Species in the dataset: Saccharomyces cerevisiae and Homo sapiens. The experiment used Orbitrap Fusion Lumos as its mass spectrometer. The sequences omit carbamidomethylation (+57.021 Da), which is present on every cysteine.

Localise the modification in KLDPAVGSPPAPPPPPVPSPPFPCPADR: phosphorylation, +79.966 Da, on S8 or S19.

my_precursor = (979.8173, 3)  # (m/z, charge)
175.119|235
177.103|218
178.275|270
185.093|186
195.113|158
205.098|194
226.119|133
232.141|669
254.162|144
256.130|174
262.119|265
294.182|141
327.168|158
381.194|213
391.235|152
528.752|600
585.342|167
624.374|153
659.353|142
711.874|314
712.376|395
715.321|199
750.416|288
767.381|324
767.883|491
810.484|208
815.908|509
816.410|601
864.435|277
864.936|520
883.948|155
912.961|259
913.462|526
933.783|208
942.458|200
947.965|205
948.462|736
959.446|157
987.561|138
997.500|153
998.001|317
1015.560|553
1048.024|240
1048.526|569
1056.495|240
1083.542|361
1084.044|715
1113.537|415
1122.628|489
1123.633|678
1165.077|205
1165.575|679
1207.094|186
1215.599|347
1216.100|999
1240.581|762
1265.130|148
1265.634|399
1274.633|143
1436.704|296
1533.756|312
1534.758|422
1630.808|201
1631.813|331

It sits on S8: KLDPAVGS[+79.9663]PPAPPPPPVPSPPFPCPADR. Agreement with y14++ at 767.381, y15++ at 815.908 and b11+ at 1113.537 is found for S8 but not for S19.

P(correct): 99%
Peak labels: 1240.58 y11+, 816.41 y15++ iso1, 528.75 y9++, 1015.56 b11-H3PO4+, 913.46 y17++ iso1, 864.94 y16++ iso1, 815.91 y15++, 767.88 y14++ iso1, 1534.76 y14+ iso1, 1113.54 b11+, 1631.81 y15+ iso1, 767.38 y14++, 1533.76 y14+, 1436.70 y13+, 750.42 b8-H3PO4+, 864.44 y16++, 912.96 y17++, 1056.50 y9+, 175.12 y1+, 1630.81 y15+, 715.32 y6+, 585.34 internal PPPPPV, 959.45 y8+, 624.37 b6+, 391.24 internal PPPV, 294.18 internal PPV